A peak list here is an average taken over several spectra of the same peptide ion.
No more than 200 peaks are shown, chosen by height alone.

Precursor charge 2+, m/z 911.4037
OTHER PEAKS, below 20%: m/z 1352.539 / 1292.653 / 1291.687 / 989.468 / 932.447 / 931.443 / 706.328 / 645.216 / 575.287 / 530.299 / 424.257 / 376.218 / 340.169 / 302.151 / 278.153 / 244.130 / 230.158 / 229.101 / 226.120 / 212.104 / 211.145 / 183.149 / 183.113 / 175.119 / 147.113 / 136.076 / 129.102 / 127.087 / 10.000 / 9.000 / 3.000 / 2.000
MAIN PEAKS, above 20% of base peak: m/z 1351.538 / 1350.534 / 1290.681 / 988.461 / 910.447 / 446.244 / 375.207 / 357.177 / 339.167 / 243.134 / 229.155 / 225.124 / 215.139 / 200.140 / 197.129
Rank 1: ELNICTGCGPGAMEAPMK 99%
Explained intensity: 45%; Bonds covered: 9 of 17; Protein: Pyrimidine/purine nucleotide 5'-monophosphate nucleosidase (ppnN, P0ADR8); Residues: 178-195; Organism: Escherichia coli
What each peak is: [(147.113, "y1"), (278.153, "y2"), (375.207, "y3"), (446.244, "y4"), (575.287, "y5"), (706.328, "y6"), (931.443, "y9"), (243.134, "b2"), (357.177, "b3"), (129.102, "y1-H2O"), (225.124, "b2-H2O"), (339.167, "b3-H2O"), (215.139, "a2"), (212.104, "internal-GPG"), (226.120, "internal-PGA"), (229.101, "internal-PM"), (340.169, "b3-H2O M+1"), (932.447, "y9 M+1")]

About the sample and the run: The sample material stems from Escherichia coli. The fragments were produced by HCD.